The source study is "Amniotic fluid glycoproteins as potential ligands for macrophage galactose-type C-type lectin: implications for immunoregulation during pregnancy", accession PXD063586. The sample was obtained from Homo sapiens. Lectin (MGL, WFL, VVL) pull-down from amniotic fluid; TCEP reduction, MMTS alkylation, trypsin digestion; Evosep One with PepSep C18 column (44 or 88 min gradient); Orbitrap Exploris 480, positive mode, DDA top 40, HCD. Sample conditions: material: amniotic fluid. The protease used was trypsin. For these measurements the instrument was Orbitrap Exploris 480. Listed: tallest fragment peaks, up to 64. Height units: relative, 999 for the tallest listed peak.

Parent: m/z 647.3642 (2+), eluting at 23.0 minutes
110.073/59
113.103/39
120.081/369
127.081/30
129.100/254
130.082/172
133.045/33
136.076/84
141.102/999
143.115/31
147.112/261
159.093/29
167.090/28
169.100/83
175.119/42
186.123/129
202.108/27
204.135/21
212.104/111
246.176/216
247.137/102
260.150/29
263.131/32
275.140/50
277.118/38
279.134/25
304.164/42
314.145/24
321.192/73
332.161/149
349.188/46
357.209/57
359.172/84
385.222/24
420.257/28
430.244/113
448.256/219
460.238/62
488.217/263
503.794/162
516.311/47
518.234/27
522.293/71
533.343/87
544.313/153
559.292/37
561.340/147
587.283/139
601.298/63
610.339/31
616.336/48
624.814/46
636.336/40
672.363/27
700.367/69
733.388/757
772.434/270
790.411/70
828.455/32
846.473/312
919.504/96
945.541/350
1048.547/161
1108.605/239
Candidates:
1. K(cam)YVLPNFEVK (0.50)
2. (cam)-KYVLPNFEVK (0.40)
The site of the modification is ambiguous.
Neutral mass: 1292.714 Da
Annotated peaks for the leading candidate:
m/z 120.081: imm F
m/z 136.076: imm Y
m/z 147.112: y1
m/z 212.104: internal PN
m/z 277.118: internal FE
m/z 321.192: a2
m/z 332.161: b2-NH3
m/z 349.188: b2
m/z 359.172: internal PNF
m/z 420.257: a3
m/z 430.244: b3-H2O
m/z 448.256: b3
m/z 488.217: internal PNFE
m/z 522.293: y4
m/z 533.343: a4
m/z 544.313: b4-NH3
m/z 561.340: b4
m/z 587.283: internal PNFEV
m/z 636.336: y5
m/z 733.388: y6
m/z 772.434: b6
m/z 828.455: y7-H2O
m/z 846.473: y7
m/z 919.504: b7
m/z 945.541: y8
m/z 1048.547: b8
m/z 1108.605: y9